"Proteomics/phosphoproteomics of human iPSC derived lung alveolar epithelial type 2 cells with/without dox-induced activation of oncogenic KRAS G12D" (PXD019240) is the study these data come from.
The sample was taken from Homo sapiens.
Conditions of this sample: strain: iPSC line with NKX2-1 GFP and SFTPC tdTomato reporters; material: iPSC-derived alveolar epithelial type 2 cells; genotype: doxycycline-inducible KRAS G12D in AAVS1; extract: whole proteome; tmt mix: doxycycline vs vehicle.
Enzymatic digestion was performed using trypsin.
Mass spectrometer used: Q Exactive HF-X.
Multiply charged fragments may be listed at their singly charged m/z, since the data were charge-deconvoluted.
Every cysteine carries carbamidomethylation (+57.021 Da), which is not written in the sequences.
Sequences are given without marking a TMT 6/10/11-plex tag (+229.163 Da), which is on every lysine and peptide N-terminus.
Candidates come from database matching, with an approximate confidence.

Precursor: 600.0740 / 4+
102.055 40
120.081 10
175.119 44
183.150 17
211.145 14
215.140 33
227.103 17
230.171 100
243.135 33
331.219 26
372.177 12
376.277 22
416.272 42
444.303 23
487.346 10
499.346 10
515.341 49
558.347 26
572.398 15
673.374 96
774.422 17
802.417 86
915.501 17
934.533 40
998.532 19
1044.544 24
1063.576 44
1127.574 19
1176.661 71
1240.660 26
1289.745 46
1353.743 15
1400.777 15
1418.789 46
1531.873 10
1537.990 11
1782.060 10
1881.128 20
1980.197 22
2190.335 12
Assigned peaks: 102.055 (imm. E), 120.081 (imm. F), 175.119 (y1), 230.171 (whole tag), 331.219 (b1), 372.177 (int. ELE), 444.303 (b2), 558.347 (b3), 673.374 (b4), 774.422 (a5), 802.417 (b5), 915.501 (b6), 934.533 (y6-CH4SO), 998.532 (y6), 1044.544 (b7), 1063.576 (y7-CH4SO), 1127.574 (y7), 1176.661 (y8-CH4SO), 1240.660 (y8), 1289.745 (y9-CH4SO), 1353.743 (y9), 1418.789 (y10-CH4SO), 1531.873 (y11-CH4SO)
Peptide: TLNDELEIIEGM[+15.9949]KFDR [near certain, 99%]
Formula: C99[13C]8H175N23[15N]2O34S | Precursor error: +0.2 ppm | Bond coverage: 11 of 15 | Protein: 60 kDa heat shock protein, mitochondrial (HSPD1, P10809) | Location: 206-221 | Measured neutral mass: 2396.267 Da